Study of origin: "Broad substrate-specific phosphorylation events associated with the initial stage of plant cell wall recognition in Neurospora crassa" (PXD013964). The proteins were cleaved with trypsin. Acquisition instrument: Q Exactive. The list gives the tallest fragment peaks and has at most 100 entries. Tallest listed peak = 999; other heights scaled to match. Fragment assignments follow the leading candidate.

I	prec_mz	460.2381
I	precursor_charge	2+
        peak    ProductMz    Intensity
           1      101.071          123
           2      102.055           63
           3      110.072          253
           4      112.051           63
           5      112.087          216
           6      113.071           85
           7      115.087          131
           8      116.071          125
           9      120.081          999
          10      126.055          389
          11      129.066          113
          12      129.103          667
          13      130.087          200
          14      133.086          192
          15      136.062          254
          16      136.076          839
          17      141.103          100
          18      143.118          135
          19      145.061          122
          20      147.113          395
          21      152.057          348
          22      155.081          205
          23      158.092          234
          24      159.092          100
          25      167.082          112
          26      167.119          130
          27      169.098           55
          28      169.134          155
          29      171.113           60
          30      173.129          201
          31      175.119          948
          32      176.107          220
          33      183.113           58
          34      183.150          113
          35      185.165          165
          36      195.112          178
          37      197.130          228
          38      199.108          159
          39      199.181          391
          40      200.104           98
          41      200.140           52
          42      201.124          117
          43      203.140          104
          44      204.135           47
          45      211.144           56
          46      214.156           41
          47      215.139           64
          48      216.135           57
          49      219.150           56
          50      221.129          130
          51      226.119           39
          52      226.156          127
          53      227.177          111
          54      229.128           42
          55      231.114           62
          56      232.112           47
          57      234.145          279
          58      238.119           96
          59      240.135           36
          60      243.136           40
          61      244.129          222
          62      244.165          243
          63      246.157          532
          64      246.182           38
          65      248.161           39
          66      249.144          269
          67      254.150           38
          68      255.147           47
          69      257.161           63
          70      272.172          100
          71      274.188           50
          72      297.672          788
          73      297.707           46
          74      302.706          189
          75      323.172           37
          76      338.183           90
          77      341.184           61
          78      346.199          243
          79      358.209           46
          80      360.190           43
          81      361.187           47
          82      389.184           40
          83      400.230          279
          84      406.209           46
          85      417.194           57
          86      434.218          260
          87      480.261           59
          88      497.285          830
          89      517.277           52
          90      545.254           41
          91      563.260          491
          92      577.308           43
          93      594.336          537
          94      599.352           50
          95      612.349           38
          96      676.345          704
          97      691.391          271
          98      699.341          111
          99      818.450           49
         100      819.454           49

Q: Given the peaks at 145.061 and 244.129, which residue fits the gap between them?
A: Observed difference: 99.068. Matching residue: valine (V). Residue mass: 99.068.

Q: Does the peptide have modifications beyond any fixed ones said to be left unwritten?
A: Yes; carbamidomethylation on C6.

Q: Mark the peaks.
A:
  175.12 y1 +R
  274.19 y2 +V
  434.22 y3 +C(cam)
  563.26 y4 +E
  676.35 y5 +I
  145.06 b2 +SG
  244.13 b3 +V
  158.09 y1-NH3
  257.16 y2-NH3
  417.19 y3-NH3
  545.25 y4-H2O
  226.12 b3-H2O
  216.14 a3
  102.06 immonium E
  112.09 immonium R-NH3

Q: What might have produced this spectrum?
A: SGVIEC(cam)VR
Assignment confidence: 99%

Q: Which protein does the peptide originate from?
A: Curved DNA-binding protein (NCU00422, U9W548), residues 312 to 319.

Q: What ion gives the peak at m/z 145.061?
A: m/z 145.061 is b2: the first 2 residues (SG), charge 1+.